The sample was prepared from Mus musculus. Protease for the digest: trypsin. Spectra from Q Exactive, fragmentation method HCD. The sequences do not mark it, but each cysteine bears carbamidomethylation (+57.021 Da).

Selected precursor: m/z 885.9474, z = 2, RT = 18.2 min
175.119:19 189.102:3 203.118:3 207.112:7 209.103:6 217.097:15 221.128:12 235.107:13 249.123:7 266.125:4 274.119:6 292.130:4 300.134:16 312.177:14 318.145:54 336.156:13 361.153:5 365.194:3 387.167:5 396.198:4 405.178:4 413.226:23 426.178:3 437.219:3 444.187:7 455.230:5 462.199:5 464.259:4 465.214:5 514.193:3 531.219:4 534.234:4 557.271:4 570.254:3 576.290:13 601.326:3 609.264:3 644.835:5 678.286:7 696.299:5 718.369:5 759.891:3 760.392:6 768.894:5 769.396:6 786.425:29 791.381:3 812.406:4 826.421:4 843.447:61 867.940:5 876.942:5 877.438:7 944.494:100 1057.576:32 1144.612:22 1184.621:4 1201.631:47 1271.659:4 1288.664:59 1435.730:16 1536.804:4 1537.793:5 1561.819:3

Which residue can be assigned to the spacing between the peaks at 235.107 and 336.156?
The residue matching the gap of 101.049 is threonine (T), residue mass 101.048.

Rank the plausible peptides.
FSTFSGSITGPLYTHR - firm

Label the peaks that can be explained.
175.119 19 y1
189.102 3 unknown
203.118 3 unknown
207.112 7 a2
209.103 6 unknown
217.097 15 b2-H2O
221.128 12 int(TF-CO)
235.107 13 b2
249.123 7 int(TF)
266.125 4 unknown
274.119 6 int(FSG-H2O)
292.130 4 int(FSG)
300.134 16 unknown
312.177 14 y2
318.145 54 b3-H2O
336.156 13 b3
361.153 5 unknown
365.194 3 unknown
387.167 5 unknown
396.198 4 y3-NH3
405.178 4 unknown
413.226 23 y3
426.178 3 unknown
437.219 3 unknown
444.187 7 unknown
455.230 5 unknown
462.199 5 unknown
464.259 4 unknown
465.214 5 b4-H2O
514.193 3 unknown
531.219 4 unknown
534.234 4 unknown
557.271 4 unknown
570.254 3 b5
576.290 13 y4
601.326 3 y11^2+
609.264 3 b6-H2O
644.835 5 y12^2+
678.286 7 unknown
696.299 5 b7-H2O
718.369 5 y13^2+
759.891 3 y14-H2O^2+
760.392 6 unknown
768.894 5 y14^2+
769.396 6 y6-NH3
786.425 29 y6
791.381 3 unknown
812.406 4 y15^2+
826.421 4 y7-NH3
843.447 61 y7
867.940 5 unknown
876.942 5 prec-H2O^2+
877.438 7 prec-NH3^2+
944.494 100 y8
1057.576 32 y9
1144.612 22 y10
1184.621 4 unknown
1201.631 47 y11
1271.659 4 unknown
1288.664 59 y12
1435.730 16 y13
1536.804 4 unknown
1537.793 5 unknown
1561.819 3 unknown